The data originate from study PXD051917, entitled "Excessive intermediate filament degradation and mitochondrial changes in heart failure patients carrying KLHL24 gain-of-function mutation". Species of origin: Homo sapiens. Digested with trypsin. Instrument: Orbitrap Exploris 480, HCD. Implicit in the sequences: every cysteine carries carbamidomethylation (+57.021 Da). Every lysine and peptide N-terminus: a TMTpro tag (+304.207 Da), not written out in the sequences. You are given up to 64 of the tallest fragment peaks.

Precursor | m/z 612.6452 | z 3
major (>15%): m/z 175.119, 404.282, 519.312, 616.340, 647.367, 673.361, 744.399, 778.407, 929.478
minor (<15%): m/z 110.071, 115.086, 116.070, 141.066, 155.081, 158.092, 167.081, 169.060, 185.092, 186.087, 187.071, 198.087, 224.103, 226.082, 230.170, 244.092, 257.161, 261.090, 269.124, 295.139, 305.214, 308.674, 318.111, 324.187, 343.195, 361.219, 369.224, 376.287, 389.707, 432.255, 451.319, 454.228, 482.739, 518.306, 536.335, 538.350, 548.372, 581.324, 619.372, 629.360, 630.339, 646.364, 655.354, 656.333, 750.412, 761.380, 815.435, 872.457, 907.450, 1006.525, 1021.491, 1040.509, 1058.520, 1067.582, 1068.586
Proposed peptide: VDQMEGGAAGPSASVR
Match confidence: confident, 99%
Calculated mass: 1834.9168 Da
Precursor mass error: -1.6 ppm
Bond coverage: 13 of 15
Protein's organism: Homo sapiens
Neutral mass: 1834.914 Da
What each peak is:
155.081,GP internal
158.092,y1-NH3
167.081,PS-H2O internal
169.060,EG-H2O internal
175.119,y1
185.092,PS internal
186.087,GGA internal
187.071,EG internal
244.092,DQ internal
257.161,y2-NH3
261.090,ME internal
305.214,cleaved tag
308.674,y6 2+
318.111,MEG internal
361.219,y3
376.287,a1
404.282,b1
432.255,y4
519.312,b2
616.340,y6
619.372,a3
629.360,b3-H2O
630.339,b3-NH3
647.367,b3
655.354,y7-H2O
656.333,y7-NH3
673.361,y7
744.399,y8
750.412,a4
761.380,b4-NH3
778.407,b4
815.435,y9
872.457,y10
907.450,b5
929.478,y11
1021.491,b7
1040.509,y12-H2O
1058.520,y12